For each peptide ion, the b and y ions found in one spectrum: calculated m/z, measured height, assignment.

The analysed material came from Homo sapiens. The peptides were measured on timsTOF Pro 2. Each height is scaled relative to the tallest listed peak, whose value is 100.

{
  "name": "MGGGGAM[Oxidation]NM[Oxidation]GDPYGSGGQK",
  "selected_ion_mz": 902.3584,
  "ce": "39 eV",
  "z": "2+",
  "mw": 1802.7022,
  "peakList": [[431.171, 66, "b6"], [476.246, 83, "y5"], [533.268, 73, "y6"], [578.206, 77, "b7"], [692.249, 88, "b8"], [793.384, 86, "y8"], [839.284, 54, "b9"], [908.411, 63, "y9"], [965.432, 100, "y10"], [1011.333, 34, "b11"]]
}

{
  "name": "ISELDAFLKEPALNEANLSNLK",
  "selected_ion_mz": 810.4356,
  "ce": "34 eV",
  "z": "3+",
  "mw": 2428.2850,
  "peakList": [[759.436, 25, "y7"], [827.462, 47, "y15^2"], [835.935, 21, "b15^2"], [871.454, 32, "b16^2"], [888.479, 44, "y8"], [889.467, 30, "b8"], [994.028, 100, "y18^2"], [1002.521, 69, "y9"], [1050.570, 21, "y19^2"], [1115.605, 9, "y10"], [1146.604, 36, "b10"], [1158.608, 49, "y21^2"], [1283.695, 26, "y12"]]
}

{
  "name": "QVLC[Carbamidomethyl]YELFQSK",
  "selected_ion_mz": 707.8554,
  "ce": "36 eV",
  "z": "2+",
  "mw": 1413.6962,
  "peakList": [[228.134, 44, "b2"], [341.218, 46, "b3"], [362.203, 37, "y3"], [501.249, 38, "b4"], [509.272, 22, "y4"], [622.356, 35, "y5"], [751.398, 100, "y6"], [793.355, 10, "b6"], [906.439, 20, "b7"], [914.462, 25, "y7"], [1053.507, 16, "b8"], [1074.492, 20, "y8"], [1187.577, 19, "y9"]]
}

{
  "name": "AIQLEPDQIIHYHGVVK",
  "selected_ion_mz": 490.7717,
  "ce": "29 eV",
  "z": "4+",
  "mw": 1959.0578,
  "peakList": [[246.181, 15, "y2"], [313.187, 69, "b3"], [402.271, 55, "y4"], [420.230, 54, "y7^2"], [539.330, 78, "y5"], [597.343, 100, "y10^2"], [654.857, 89, "y11^2"], [702.393, 49, "y6"], [703.383, 87, "y12^2"], [839.452, 46, "y7"], [952.536, 26, "y8"]]
}

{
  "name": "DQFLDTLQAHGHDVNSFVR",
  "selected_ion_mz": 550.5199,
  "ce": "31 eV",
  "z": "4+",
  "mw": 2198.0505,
  "peakList": [[244.093, 55, "b2"], [391.161, 42, "b3"], [421.256, 44, "y3"], [487.246, 71, "y8^2"], [508.288, 16, "y4"], [584.286, 56, "y10^2"], [619.272, 39, "b5"], [619.805, 45, "y11^2"], [622.331, 30, "y5"], [683.834, 47, "y12^2"], [721.399, 23, "y6"], [740.376, 100, "y13^2"], [789.371, 40, "b14^2"], [790.900, 38, "y14^2"], [836.426, 34, "y7"], [848.414, 41, "y15^2"], [904.956, 46, "y16^2"], [973.485, 26, "y8"], [1030.506, 29, "y9"], [1032.500, 29, "b9"], [1167.565, 36, "y10"], [1169.559, 24, "b10"], [1238.603, 27, "y11"]]
}

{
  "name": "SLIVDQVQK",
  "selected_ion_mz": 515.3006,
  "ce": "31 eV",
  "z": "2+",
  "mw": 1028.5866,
  "peakList": [[201.123, 43, "b2"], [275.171, 38, "y2"], [314.207, 28, "b3"], [374.240, 45, "y3"], [413.276, 31, "b4"], [502.298, 45, "y4"], [528.303, 55, "b5"], [617.325, 58, "y5"], [656.361, 25, "b6"], [716.394, 84, "y6"], [829.478, 100, "y7"]]
}

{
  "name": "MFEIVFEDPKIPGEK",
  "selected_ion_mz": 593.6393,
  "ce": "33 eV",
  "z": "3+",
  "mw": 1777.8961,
  "peakList": [[279.116, 43, "b2"], [333.177, 26, "y3"], [384.734, 38, "y7^2"], [408.159, 37, "b3"], [430.230, 100, "y4"], [442.248, 16, "y8^2"], [506.769, 56, "y9^2"], [521.243, 67, "b4"], [543.314, 52, "y5"], [580.303, 45, "y10^2"], [620.311, 23, "b5"], [629.838, 47, "y11^2"], [671.409, 18, "y6"], [686.380, 54, "y12^2"], [750.901, 35, "y13^2"], [768.461, 23, "y7"], [824.435, 45, "y14^2"], [883.488, 59, "y8"], [1012.531, 7, "y9"], [1159.599, 34, "y10"], [1258.668, 26, "y11"]]
}

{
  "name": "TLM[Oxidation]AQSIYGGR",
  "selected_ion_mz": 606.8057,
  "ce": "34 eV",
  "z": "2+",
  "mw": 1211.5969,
  "peakList": [[362.174, 89, "b3"], [452.225, 66, "y4"], [565.309, 63, "y5"], [648.302, 73, "b6"], [652.341, 100, "y6"], [780.400, 34, "y7"], [851.437, 51, "y8"]]
}

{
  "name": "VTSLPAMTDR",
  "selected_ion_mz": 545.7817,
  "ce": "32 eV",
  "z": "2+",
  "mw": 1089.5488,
  "peakList": [[391.194, 5, "y3"], [522.234, 21, "y4"], [593.271, 38, "y5"], [690.324, 100, "y6"], [803.408, 25, "y7"], [890.440, 27, "y8"], [991.488, 34, "y9"]]
}

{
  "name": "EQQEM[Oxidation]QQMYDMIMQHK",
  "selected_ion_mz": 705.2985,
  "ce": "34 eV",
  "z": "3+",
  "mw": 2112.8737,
  "peakList": [[412.230, 56, "y3"], [543.271, 42, "y4"], [598.767, 100, "y9^2"], [656.355, 51, "y5"], [662.796, 91, "y10^2"], [864.864, 46, "y13^2"], [902.422, 50, "y7"], [928.894, 84, "y14^2"], [984.391, 53, "b15^2"], [1065.486, 34, "y8"]]
}

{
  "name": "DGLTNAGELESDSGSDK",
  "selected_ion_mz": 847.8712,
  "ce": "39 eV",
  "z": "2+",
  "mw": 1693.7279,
  "peakList": [[286.140, 81, "b3"], [387.187, 87, "b4"], [493.225, 54, "y5"], [501.230, 92, "b5"], [572.267, 57, "b6"], [608.252, 100, "y6"], [629.289, 31, "b7"], [695.284, 48, "y7"], [758.332, 20, "b8"], [824.327, 88, "y8"], [871.416, 69, "b9"], [937.411, 56, "y9"], [1123.475, 51, "y11"], [1194.512, 13, "y12"], [1409.603, 52, "y14"]]
}